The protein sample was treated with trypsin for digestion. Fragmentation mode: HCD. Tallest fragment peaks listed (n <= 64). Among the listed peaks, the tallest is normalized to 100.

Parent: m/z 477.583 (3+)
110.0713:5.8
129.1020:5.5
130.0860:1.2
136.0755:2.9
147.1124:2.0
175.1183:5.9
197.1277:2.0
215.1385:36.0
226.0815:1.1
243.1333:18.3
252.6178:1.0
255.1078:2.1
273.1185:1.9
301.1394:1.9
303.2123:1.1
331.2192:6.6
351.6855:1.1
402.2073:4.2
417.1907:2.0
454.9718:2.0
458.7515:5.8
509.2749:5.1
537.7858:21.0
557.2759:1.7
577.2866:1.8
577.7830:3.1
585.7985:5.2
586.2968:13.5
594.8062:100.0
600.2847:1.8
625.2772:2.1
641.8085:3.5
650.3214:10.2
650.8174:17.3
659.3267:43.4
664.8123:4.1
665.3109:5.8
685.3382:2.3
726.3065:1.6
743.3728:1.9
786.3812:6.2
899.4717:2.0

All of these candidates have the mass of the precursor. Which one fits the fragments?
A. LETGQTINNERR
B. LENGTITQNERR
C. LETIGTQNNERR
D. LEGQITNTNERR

LENGTITQNERR, listed as B. The number of matched b and y ions is 5 for A, 10 for B, 5 for C and 5 for D.

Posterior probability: 0.99
Annotated peaks: 175.1183 = y1 | 331.2192 = y2 | 351.6855 = y5++ | 402.2073 = y6++ | 458.7515 = y7++ | 509.2749 = y8++ | 537.7858 = y9++ | 594.8062 = y10++ | 659.3267 = y11++ | 243.1333 = b2 | 557.2759 = y4-NH3 | 685.3382 = y5-NH3 | 786.3812 = y6-NH3 | 899.4717 = y7-NH3 | 585.7985 = y10-H2O++ | 586.2968 = y10-NH3++ | 650.3214 = y11-H2O++ | 650.8174 = y11-NH3++ | 215.1385 = a2 | 255.1078 = NGT-H2O internal | 273.1185 = NGT internal